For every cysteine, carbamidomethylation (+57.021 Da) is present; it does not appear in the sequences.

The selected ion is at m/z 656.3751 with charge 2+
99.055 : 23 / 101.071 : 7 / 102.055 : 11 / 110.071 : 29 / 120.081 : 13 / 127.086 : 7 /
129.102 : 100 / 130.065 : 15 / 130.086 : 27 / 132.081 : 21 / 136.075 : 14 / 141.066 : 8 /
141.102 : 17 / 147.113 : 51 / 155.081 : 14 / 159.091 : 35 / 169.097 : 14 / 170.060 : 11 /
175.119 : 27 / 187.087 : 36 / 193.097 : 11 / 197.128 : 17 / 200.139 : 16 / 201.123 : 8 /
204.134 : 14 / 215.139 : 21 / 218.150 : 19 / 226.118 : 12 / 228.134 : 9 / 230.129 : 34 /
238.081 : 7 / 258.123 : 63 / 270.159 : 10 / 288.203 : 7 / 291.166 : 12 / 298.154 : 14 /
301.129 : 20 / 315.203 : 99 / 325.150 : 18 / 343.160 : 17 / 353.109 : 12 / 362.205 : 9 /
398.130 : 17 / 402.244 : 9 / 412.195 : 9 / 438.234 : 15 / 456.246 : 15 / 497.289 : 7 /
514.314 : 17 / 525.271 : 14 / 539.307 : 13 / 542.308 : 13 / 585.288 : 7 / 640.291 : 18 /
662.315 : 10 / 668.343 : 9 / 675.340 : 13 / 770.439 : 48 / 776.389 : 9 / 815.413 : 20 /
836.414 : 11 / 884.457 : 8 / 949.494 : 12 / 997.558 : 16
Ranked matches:
- KWNIPSGTIPAK	0.90
Chemical formula: C61H98N16O16; Theoretical neutral mass: 1310.7347 Da; Bond coverage: 5 of 11; Order not shown by the fragments: K1-I4, P5-T8
Labelled peaks: 147.11 y1, 218.15 y2, 315.20 y3, 770.44 y8, 542.31 b4, 884.46 b8, 129.10 y1-18, 130.09 y1-17, 200.14 y2-18, 201.12 y2-17, 298.15 b2-17, 412.20 b3-17, 514.31 a4, 343.16 internal PSGT, 456.25 internal PSGTI, 159.09 imm(W)

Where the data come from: Species: Escherichia coli. Digestion enzyme: trypsin. Acquisition details: instrument Q Exactive, fragmentation HCD.